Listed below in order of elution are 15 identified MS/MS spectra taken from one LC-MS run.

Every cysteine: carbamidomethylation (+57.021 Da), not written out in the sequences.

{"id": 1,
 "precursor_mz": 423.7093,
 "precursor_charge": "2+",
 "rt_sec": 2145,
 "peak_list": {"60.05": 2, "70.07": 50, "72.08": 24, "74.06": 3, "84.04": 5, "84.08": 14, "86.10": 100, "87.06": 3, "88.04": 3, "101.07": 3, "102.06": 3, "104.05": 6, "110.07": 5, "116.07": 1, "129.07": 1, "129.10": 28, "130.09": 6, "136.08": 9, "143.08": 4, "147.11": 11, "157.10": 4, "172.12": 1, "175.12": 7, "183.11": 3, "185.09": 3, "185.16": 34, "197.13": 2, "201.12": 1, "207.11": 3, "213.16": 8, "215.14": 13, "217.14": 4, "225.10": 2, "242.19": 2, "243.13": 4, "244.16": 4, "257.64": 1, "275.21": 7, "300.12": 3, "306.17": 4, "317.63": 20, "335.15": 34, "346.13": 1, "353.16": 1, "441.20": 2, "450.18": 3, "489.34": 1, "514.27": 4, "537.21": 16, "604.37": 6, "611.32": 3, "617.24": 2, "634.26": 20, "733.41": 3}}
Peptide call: IVPSDCR
Certainty: high
Could also be: -
Calculated mass: 845.4065 Da
Mass error: -2.9 ppm
Matched intensity: 66%
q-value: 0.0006
Observed mass: 845.404 Da
Order not shown by the fragments: I1-V2
Peaks accounted for: 175.12 = y1; 335.15 = y2; 450.18 = y3; 537.21 = y4; 634.26 = y5; 317.63 = y5 2+; 213.16 = b2; 617.24 = y5-NH3; 185.16 = a2; 157.10 = internal PS-CO; 185.09 = internal PS; 197.13 = internal VP; 300.12 = internal PSD; 60.05 = S immonium; 70.07 = P immonium; 72.08 = V immonium; 86.10 = L/I immonium; 88.04 = D immonium

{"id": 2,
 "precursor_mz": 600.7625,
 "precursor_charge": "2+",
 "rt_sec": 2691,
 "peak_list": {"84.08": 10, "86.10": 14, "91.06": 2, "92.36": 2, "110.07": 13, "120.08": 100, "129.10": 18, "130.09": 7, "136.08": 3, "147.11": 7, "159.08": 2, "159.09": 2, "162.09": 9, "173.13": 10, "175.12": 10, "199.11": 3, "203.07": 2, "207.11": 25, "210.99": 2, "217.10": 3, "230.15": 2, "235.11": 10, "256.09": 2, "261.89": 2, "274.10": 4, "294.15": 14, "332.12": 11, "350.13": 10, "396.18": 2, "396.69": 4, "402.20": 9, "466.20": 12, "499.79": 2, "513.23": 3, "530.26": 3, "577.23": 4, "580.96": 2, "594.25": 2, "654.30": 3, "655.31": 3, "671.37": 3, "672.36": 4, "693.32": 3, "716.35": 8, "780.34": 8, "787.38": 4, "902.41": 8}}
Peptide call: FSDASVQGDM(+15.99)K
Certainty: high
Could also be: -
Calculated mass: 1199.5129 Da
Mass error: -2.0 ppm
Matched intensity: 71%
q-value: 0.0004
Observed mass: 1199.510 Da
Order not shown by the fragments: F1-S2, G8-D9
Peaks accounted for: 147.11 = y1; 294.15 = y2; 466.20 = y4; 594.25 = y5; 693.32 = y6; 780.34 = y7; 235.11 = b2; 350.13 = b3; 129.10 = y1-H2O; 130.09 = y1-NH3; 230.15 = y2-CH4SO; 402.20 = y4-CH4SO; 530.26 = y5-CH4SO; 577.23 = y5-NH3; 716.35 = y7-CH4SO; 217.10 = b2-H2O; 332.12 = b3-H2O; 207.11 = a2; 159.08 = internal AS; 203.07 = internal SD; 256.09 = internal SDA-H2O; 274.10 = internal SDA; 84.08 = K-NH3 immonium; 120.08 = F immonium

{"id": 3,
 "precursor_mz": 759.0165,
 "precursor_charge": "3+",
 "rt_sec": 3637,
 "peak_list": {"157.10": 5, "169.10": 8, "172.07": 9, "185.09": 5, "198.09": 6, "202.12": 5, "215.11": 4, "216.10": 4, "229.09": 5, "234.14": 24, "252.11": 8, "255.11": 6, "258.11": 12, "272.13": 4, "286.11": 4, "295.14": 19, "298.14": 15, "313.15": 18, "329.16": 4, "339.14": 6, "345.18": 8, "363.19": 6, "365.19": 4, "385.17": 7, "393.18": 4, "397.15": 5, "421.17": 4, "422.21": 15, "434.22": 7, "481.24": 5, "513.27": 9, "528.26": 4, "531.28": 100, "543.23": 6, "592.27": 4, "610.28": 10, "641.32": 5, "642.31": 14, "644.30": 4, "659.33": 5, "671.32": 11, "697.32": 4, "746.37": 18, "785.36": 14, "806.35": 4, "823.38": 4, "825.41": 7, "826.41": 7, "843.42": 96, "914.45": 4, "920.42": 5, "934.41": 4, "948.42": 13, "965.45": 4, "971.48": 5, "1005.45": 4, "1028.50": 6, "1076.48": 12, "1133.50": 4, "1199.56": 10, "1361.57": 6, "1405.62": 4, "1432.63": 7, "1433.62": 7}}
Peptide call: AADYLHNYQGGGGGAPSQPAESK
Certainty: high
Could also be: -
Calculated mass: 2274.0301 Da
Mass error: -1.1 ppm
Matched intensity: 89%
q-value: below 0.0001
Observed mass: 2274.028 Da
Order not shown by the fragments: A1-D3, L5-H6, S22-K23
Peaks accounted for: 234.14 = y2; 363.19 = y3; 434.22 = y4; 531.28 = y5; 659.33 = y6; 746.37 = y7; 843.42 = y8; 422.21 = y8 2+; 914.45 = y9; 971.48 = y10; 1028.50 = y11; 1199.56 = y14; 258.11 = b3; 421.17 = b4; 671.32 = b6; 785.36 = b7; 393.18 = b7 2+; 948.42 = b8; 1076.48 = b9; 1133.50 = b10; 1361.57 = b14; 1432.63 = b15; 345.18 = y3-H2O; 513.27 = y5-H2O; 641.32 = y6-H2O; 642.31 = y6-NH3; 825.41 = y8-H2O; 920.42 = a8; 157.10 = internal PS-CO; 169.10 = internal AP; 172.07 = internal GGG; 185.09 = internal PS; 198.09 = internal SQ-H2O; 216.10 = internal SQ; 229.09 = internal GGGG; 252.11 = internal HN; 295.14 = internal PSQ-H2O; 298.14 = internal PAE; 313.15 = internal PSQ; 365.19 = internal LHN; 385.17 = internal PAES; 481.24 = internal PSQPA; 528.26 = internal YLHN; 543.23 = internal HNYQ; 610.28 = internal PSQPAE; 826.41 = y8-H2O isotope; 1433.62 = b15 isotope

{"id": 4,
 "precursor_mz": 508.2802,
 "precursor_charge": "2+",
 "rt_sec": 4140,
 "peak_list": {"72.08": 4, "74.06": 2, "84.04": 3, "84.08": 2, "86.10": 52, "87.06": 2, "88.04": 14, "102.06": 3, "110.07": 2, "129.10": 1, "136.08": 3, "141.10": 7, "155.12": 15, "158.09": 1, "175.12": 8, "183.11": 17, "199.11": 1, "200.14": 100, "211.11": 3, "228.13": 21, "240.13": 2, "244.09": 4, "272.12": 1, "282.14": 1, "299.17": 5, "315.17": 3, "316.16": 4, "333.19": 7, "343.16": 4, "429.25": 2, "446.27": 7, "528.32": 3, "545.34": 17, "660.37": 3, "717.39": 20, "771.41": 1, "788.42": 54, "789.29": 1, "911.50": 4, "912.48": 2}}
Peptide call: NIAGDVIGTR
Certainty: high
Could also be: -
Calculated mass: 1014.5458 Da
Mass error: +0.0 ppm
Matched intensity: 83%
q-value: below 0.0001
Observed mass: 1014.546 Da
Order not shown by the fragments: N1-I2, G8-T9
Peaks accounted for: 175.12 = y1; 333.19 = y3; 446.27 = y4; 545.34 = y5; 660.37 = y6; 717.39 = y7; 788.42 = y8; 228.13 = b2; 299.17 = b3; 158.09 = y1-NH3; 316.16 = y3-NH3; 429.25 = y4-NH3; 771.41 = y8-NH3; 211.11 = b2-NH3; 282.14 = b3-NH3; 87.06 = a1; 200.14 = a2; 244.09 = internal AGD; 272.12 = internal GDV; 343.16 = internal AGDV; 72.08 = V immonium; 74.06 = T immonium; 86.10 = L/I immonium; 88.04 = D immonium

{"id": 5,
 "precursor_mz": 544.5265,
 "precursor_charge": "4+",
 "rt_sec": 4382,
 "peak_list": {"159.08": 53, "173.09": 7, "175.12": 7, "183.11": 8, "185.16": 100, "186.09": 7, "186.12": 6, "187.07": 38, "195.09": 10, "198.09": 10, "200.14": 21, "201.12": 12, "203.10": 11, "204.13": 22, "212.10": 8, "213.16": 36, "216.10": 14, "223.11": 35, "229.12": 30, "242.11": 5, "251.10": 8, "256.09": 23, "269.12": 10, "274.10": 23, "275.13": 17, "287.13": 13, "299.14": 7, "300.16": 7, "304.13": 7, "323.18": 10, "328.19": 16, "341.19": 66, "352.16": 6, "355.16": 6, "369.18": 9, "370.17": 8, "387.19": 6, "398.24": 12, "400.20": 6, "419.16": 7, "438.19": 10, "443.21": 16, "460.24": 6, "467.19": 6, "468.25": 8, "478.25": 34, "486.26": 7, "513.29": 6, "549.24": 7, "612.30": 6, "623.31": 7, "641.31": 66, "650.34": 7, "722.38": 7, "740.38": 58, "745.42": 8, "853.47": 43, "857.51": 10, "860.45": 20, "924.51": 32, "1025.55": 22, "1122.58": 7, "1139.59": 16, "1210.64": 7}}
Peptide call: VLDASYGTGTANTALVYHHGK
Certainty: high
Could also be: -
Calculated mass: 2174.0756 Da
Mass error: +0.6 ppm
Matched intensity: 80%
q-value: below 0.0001
Observed mass: 2174.077 Da
Order not shown by the fragments: V1-L2, A4-S5, Y6-T10, G20-K21
Peaks accounted for: 204.13 = y2; 341.19 = y3; 478.25 = y4; 641.31 = y5; 740.38 = y6; 853.47 = y7; 924.51 = y8; 1025.55 = y9; 1139.59 = y10; 1210.64 = y11; 213.16 = b2; 328.19 = b3; 486.26 = b5; 186.12 = y2-H2O; 323.18 = y3-H2O; 460.24 = y4-H2O; 1122.58 = y10-NH3; 468.25 = b5-H2O; 185.16 = a2; 159.08 = internal AS; 173.09 = internal TA; 186.09 = internal AN; 187.07 = internal DA; 195.09 = internal HG; 198.09 = internal NT-H2O; 201.12 = internal LD-CO; 216.10 = internal NT; 223.11 = internal SY-CO; 229.12 = internal LD; 251.10 = internal SY; 256.09 = internal DAS-H2O; 269.12 = internal TAN-H2O; 274.10 = internal DAS; 275.13 = internal HH; 287.13 = internal TAN; 300.16 = internal LDA; 387.19 = internal LDAS; 400.20 = internal VYH; 438.19 = internal YHH

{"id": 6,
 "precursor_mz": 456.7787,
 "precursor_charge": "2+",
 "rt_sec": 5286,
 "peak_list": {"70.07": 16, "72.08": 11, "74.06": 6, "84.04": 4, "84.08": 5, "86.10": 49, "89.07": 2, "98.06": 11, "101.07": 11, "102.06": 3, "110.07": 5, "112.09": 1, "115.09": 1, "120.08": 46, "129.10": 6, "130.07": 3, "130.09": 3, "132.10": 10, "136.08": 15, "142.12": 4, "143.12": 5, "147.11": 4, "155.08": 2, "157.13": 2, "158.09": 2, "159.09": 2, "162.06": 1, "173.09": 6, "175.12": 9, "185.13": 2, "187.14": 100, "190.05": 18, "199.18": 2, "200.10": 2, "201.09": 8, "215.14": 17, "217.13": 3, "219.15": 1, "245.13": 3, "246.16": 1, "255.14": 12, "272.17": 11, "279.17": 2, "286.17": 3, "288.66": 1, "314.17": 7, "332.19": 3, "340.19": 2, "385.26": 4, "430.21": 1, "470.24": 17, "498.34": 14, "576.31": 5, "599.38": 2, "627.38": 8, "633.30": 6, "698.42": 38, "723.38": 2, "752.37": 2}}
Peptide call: TIAELIPR
Certainty: high
Could also be: -
Calculated mass: 911.5440 Da
Mass error: -1.3 ppm
Matched intensity: 59%
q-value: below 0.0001
Observed mass: 911.543 Da
Order not shown by the fragments: T1-I2
Peaks accounted for: 175.12 = y1; 272.17 = y2; 385.26 = y3; 498.34 = y4; 627.38 = y5; 698.42 = y6; 215.14 = b2; 286.17 = b3; 158.09 = y1-NH3; 255.14 = y2-NH3; 74.06 = a1; 187.14 = a2; 157.13 = internal IA-CO; 173.09 = internal AE-CO; 185.13 = internal IA; 201.09 = internal AE; 314.17 = internal IAE; 70.07 = P immonium; 84.04 = E-H2O immonium; 86.10 = L/I immonium; 102.06 = E immonium; 112.09 = R-NH3 immonium

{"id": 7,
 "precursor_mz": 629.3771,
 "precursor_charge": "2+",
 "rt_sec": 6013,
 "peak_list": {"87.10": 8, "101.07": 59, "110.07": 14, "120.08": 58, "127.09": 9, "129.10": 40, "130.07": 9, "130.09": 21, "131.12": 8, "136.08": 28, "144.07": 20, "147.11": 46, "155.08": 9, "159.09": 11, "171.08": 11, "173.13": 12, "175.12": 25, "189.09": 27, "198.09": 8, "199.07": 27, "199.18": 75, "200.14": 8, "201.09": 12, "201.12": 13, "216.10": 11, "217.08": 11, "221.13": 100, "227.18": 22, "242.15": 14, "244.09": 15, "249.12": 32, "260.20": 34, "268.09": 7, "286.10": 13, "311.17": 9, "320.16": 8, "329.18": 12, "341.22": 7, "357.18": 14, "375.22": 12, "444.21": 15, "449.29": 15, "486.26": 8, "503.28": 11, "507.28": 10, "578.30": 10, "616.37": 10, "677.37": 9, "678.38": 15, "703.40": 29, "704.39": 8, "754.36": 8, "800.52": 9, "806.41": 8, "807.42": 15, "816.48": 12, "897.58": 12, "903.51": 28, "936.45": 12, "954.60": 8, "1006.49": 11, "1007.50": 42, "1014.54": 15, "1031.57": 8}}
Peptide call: LLQSLSLQDIK
Certainty: high
Could also be: -
Calculated mass: 1256.7340 Da
Mass error: +4.5 ppm
Matched intensity: 41%
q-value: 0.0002
Observed mass: 1256.740 Da
Order not shown by the fragments: none
Peaks accounted for: 147.11 = y1; 260.20 = y2; 375.22 = y3; 503.28 = y4; 616.37 = y5; 703.40 = y6; 816.48 = y7; 903.51 = y8; 1031.57 = y9; 227.18 = b2; 129.10 = y1-H2O; 130.09 = y1-NH3; 486.26 = y4-NH3; 1014.54 = y9-NH3; 507.28 = y9-H2O 2+; 199.18 = a2; 311.17 = internal LQS-H2O; 329.18 = internal LQS; 357.18 = internal LQD; 444.21 = internal SLQD; 101.07 = Q immonium

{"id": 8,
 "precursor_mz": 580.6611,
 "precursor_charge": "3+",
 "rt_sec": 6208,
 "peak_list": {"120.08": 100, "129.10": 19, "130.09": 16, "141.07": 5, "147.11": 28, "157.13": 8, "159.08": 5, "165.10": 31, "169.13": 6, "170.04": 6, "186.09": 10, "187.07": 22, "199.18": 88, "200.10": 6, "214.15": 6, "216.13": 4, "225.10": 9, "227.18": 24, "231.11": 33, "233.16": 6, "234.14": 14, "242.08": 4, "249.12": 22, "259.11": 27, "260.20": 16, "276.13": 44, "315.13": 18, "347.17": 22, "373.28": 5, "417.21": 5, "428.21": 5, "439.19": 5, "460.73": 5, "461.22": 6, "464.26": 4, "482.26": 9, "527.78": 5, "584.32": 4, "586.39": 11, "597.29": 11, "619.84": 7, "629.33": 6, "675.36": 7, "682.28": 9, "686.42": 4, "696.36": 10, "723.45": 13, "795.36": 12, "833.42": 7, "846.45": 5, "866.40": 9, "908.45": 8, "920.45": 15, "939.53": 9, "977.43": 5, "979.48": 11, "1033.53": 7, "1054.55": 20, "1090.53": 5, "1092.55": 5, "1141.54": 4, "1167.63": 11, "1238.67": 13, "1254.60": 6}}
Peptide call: LIFQAIDTDHGGVIIK
Certainty: high
Could also be: -
Calculated mass: 1738.9618 Da
Mass error: -0.2 ppm
Matched intensity: 54%
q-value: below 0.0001
Observed mass: 1738.961 Da
Order not shown by the fragments: F3-Q4, T8-D9, G11-V13
Peaks accounted for: 147.11 = y1; 260.20 = y2; 373.28 = y3; 586.39 = y6; 723.45 = y7; 939.53 = y9; 1054.55 = y10; 527.78 = y10 2+; 1167.63 = y11; 584.32 = y11 2+; 1238.67 = y12; 619.84 = y12 2+; 227.18 = b2; 686.42 = b6; 129.10 = y1-H2O; 130.09 = y1-NH3; 675.36 = y13-NH3 2+; 199.18 = a2; 200.10 = internal QA; 276.13 = internal FQ; 347.17 = internal FQA; 428.21 = internal QAID; 120.08 = F immonium
Probably co-isolated: EFGEQLISHVDTFSK, 3+, precursor 579.62. Ions: 234.14 = y2; 482.26 = y4; 597.29 = y5; 833.42 = y7; 920.45 = y8; 1033.53 = y9

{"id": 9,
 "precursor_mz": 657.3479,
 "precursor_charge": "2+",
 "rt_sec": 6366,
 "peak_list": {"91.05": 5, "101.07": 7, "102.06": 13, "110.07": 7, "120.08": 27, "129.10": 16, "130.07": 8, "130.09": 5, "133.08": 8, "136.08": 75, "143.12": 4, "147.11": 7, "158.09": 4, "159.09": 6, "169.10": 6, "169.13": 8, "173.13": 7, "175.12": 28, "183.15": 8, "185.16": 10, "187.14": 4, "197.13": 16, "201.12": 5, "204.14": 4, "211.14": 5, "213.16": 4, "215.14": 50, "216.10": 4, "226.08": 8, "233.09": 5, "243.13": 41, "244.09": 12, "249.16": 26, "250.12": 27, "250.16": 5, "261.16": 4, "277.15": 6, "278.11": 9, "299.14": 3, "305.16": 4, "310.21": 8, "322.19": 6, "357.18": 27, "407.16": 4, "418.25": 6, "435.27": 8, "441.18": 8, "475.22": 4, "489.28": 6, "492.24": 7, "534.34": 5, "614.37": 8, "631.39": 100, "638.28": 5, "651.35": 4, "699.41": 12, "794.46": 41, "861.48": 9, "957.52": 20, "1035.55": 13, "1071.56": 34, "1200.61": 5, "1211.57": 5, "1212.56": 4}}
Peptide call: LENYYPVLFR
Certainty: high
Could also be: -
Calculated mass: 1312.6816 Da
Mass error: -0.2 ppm
Matched intensity: 73%
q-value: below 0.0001
Observed mass: 1312.681 Da
Order not shown by the fragments: none
Peaks accounted for: 175.12 = y1; 322.19 = y2; 435.27 = y3; 534.34 = y4; 631.39 = y5; 794.46 = y6; 957.52 = y7; 1071.56 = y8; 1200.61 = y9; 243.13 = b2; 357.18 = b3; 158.09 = y1-NH3; 305.16 = y2-NH3; 418.25 = y3-NH3; 614.37 = y5-NH3; 215.14 = a2; 169.13 = internal PV-CO; 185.16 = internal VL-CO; 197.13 = internal PV; 213.16 = internal VL; 216.10 = internal EN-CO; 226.08 = internal EN-H2O; 244.09 = internal EN; 250.12 = internal NY-CO; 261.16 = internal LF; 278.11 = internal NY; 310.21 = internal PVL; 407.16 = internal ENY; 441.18 = internal NYY; 102.06 = E immonium; 120.08 = F immonium; 136.08 = Y immonium

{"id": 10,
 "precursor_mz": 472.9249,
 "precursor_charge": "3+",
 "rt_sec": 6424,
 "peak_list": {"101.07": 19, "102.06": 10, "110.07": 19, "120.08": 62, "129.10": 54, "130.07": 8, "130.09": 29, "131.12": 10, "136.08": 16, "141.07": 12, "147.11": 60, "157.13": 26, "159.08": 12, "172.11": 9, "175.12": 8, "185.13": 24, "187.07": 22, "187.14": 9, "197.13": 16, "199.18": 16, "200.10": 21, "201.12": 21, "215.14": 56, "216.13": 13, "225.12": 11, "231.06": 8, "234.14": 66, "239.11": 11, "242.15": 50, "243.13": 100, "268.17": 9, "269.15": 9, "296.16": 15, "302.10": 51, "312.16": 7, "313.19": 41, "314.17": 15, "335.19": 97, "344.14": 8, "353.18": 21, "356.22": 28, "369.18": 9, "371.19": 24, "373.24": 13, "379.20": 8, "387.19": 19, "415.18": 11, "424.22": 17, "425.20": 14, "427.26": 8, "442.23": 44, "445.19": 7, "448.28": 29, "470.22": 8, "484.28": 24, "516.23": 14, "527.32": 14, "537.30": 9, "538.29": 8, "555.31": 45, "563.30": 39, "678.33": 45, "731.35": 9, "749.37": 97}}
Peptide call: LEIQAIADDITSK
Certainty: high
Could also be: -
Calculated mass: 1415.7508 Da
Mass error: +1.5 ppm
Matched intensity: 77%
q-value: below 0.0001
Observed mass: 1415.753 Da
Order not shown by the fragments: L1-E2
Peaks accounted for: 147.11 = y1; 234.14 = y2; 335.19 = y3; 448.28 = y4; 563.30 = y5; 678.33 = y6; 749.37 = y7; 243.13 = b2; 356.22 = b3; 484.28 = b4; 555.31 = b5; 129.10 = y1-H2O; 130.09 = y1-NH3; 216.13 = y2-H2O; 731.35 = y7-H2O; 225.12 = b2-H2O; 537.30 = b5-H2O; 538.29 = b5-NH3; 215.14 = a2; 527.32 = a5; 157.13 = internal AI-CO; 159.08 = internal AD-CO; 172.11 = internal QA-CO; 185.13 = internal AI; 187.07 = internal AD; 200.10 = internal QA; 231.06 = internal DD; 242.15 = internal IQ; 302.10 = internal ADD; 313.19 = internal IQA; 344.14 = internal DDI; 353.18 = internal EIQ-H2O; 371.19 = internal EIQ; 415.18 = internal IADD; 442.23 = internal EIQA; 445.19 = internal DDIT; 101.07 = Q immonium; 102.06 = E immonium

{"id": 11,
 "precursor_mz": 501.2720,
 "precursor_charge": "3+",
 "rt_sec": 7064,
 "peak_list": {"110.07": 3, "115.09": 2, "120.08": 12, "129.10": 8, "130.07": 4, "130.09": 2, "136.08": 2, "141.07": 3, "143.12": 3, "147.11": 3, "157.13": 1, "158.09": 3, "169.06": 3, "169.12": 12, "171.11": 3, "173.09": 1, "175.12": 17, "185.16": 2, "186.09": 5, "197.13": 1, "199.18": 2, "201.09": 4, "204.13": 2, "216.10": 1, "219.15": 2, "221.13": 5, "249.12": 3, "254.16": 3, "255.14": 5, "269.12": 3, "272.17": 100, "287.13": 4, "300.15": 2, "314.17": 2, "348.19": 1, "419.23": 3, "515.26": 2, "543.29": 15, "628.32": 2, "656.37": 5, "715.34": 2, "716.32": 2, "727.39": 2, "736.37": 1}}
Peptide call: ANTFVAEILGVDPR
Certainty: fairly high
Could also be: -
Calculated mass: 1500.7936 Da
Mass error: +0.4 ppm
Matched intensity: 79%
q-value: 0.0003
Observed mass: 1500.794 Da
Order not shown by the fragments: A1-N2, F4-I8, G10-D12
Peaks accounted for: 175.12 = y1; 272.17 = y2; 543.29 = y5; 656.37 = y6; 186.09 = b2; 287.13 = b3; 254.16 = y2-H2O; 255.14 = y2-NH3; 169.06 = b2-NH3; 269.12 = b3-H2O; 515.26 = b5-H2O; 715.34 = b7-H2O; 716.32 = b7-NH3; 158.09 = a2; 143.12 = internal VA-CO; 171.11 = internal VA; 173.09 = internal AE-CO; 201.09 = internal AE; 216.10 = internal NT; 221.13 = internal TF-CO; 249.12 = internal TF; 300.15 = internal VAE; 314.17 = internal AEI; 348.19 = internal TFV; 120.08 = F immonium

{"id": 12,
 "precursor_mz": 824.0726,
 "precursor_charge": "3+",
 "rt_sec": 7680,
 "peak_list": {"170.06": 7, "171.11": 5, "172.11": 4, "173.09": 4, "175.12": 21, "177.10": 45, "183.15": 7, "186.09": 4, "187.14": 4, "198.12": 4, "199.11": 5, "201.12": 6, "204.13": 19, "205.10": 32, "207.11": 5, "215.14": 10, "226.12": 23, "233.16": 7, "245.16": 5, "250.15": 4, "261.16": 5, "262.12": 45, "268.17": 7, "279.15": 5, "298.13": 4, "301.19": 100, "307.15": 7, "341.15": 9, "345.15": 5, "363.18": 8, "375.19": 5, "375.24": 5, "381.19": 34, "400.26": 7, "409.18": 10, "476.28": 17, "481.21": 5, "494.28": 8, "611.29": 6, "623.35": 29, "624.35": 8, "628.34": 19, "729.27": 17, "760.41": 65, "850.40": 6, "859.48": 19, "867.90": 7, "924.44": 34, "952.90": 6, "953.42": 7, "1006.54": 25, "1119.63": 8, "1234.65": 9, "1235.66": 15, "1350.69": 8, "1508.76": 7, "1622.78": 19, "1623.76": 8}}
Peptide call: GFGFITPQDGTDDLFVHFTSIR
Certainty: high
Could also be: -
Calculated mass: 2469.1965 Da
Mass error: -0.2 ppm
Matched intensity: 60%
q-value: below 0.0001
Observed mass: 2469.196 Da
Order not shown by the fragments: G1-F2, I5-Q8, D9-D12, S20-I21
Peaks accounted for: 175.12 = y1; 375.24 = y3; 476.28 = y4; 623.35 = y5; 760.41 = y6; 859.48 = y7; 1006.54 = y8; 1119.63 = y9; 1234.65 = y10; 1622.78 = y14; 205.10 = b2; 262.12 = b3; 409.18 = b4; 924.44 = b17 2+; 177.10 = a2; 381.19 = a4; 171.11 = internal TP-CO; 187.14 = internal IT-CO; 198.12 = internal PQ-CO; 199.11 = internal TP; 201.12 = internal SI; 215.14 = internal IT; 226.12 = internal PQ; 233.16 = internal FI-CO; 261.16 = internal FI; 341.15 = internal PQD

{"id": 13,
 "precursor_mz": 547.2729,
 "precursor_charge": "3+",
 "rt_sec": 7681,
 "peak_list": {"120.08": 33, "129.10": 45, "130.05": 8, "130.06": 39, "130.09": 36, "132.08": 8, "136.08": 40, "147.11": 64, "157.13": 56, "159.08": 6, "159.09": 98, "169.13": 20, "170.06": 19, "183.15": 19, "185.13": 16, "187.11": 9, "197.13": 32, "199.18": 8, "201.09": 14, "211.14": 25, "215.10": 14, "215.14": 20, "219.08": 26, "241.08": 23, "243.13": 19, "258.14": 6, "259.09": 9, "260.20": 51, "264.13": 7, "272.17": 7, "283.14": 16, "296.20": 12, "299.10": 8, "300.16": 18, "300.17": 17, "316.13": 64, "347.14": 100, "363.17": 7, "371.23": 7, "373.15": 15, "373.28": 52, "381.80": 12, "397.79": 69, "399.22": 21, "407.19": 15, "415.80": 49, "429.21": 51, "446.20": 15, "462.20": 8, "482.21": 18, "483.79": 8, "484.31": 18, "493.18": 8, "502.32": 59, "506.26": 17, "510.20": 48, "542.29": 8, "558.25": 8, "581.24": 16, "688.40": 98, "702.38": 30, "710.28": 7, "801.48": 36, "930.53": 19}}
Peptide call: M(+15.99)AQYAEELWELLK
Certainty: high
Could also be: -
Calculated mass: 1638.7963 Da
Mass error: +0.3 ppm
Matched intensity: 63%
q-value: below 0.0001
Observed mass: 1638.797 Da
Order not shown by the fragments: M1-A2
Peaks accounted for: 147.11 = y1; 260.20 = y2; 373.28 = y3; 502.32 = y4; 688.40 = y5; 801.48 = y6; 930.53 = y7; 219.08 = b2; 347.14 = b3; 510.20 = b4; 581.24 = b5; 710.28 = b6; 129.10 = y1-H2O; 130.09 = y1-NH3; 484.31 = y4-H2O; 283.14 = b3-CH4SO; 446.20 = b4-CH4SO; 201.09 = internal AE; 215.14 = internal EL-CO; 241.08 = internal EE-H2O; 243.13 = internal EL; 259.09 = internal EE; 272.17 = internal LW-CO; 300.17 = internal LW; 316.13 = internal WE; 363.17 = internal AQY; 429.21 = internal ELW; 542.29 = internal LWEL; 558.25 = internal EELW; 136.08 = Y immonium; 159.09 = W immonium
Probably co-isolated: AIDVIPLLTPVVMEK, 3+, precursor 546.66. Ions: 185.13 = b2; 300.16 = b3; 399.22 = b4; 407.19 = y3; 506.26 = y4; 702.38 = y6

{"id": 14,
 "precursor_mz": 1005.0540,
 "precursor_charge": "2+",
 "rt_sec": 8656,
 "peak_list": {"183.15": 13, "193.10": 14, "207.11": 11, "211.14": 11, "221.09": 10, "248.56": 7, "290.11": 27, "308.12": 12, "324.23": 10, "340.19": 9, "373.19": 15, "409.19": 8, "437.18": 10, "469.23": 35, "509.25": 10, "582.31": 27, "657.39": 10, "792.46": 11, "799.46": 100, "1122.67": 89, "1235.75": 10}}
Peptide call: GYSFVGYLPLIPIEEIAK
Certainty: fairly high
Could also be: -
Calculated mass: 2008.0921 Da
Mass error: +0.7 ppm
Matched intensity: 78%
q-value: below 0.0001
Observed mass: 2008.093 Da
Order not shown by the fragments: G1-Y2, F4-Y7, P9-I11, P12-K18
Peaks accounted for: 799.46 = y7; 1122.67 = y10; 1235.75 = y11; 221.09 = b2; 308.12 = b3; 290.11 = b3-H2O; 437.18 = b4-H2O; 193.10 = a2; 183.15 = internal LP-CO; 211.14 = internal LP; 324.23 = internal LPL; 340.19 = internal PIE; 469.23 = internal PIEE

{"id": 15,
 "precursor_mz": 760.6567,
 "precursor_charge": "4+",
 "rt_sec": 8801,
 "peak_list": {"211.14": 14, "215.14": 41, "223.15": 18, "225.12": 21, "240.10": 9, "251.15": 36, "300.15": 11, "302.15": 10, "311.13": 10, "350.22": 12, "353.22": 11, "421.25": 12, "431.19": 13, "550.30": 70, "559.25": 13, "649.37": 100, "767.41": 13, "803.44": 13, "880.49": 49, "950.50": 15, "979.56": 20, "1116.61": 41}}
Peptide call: HIVEAVPGFEQAIQGYAIHVLSLTYQR
Certainty: fairly high
Could also be: -
Calculated mass: 3038.5978 Da
Mass error: -0.0 ppm
Matched intensity: 88%
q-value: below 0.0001
Observed mass: 3038.598 Da
Order not shown by the fragments: H1-I2, E4-A5, P7-G8, E10-I18, S22-R27
Peaks accounted for: 767.41 = y6; 880.49 = y7; 979.56 = y8; 1116.61 = y9; 251.15 = b2; 350.22 = b3; 550.30 = b5; 649.37 = b6; 803.44 = b8; 950.50 = b9; 223.15 = a2; 215.14 = internal LT; 300.15 = internal VEA; 302.15 = internal PGF; 421.25 = internal AIHV; 431.19 = internal PGFE; 559.25 = internal PGFEQ

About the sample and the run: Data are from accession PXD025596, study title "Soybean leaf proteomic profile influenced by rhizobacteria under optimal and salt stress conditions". Sample species: Glycine max. Recorded for this sample: material: leaf; setting: growth chamber, vermiculite; time: 28 days after planting. Proteolytic enzyme: trypsin. Mass spectrometer used: Q Exactive HF.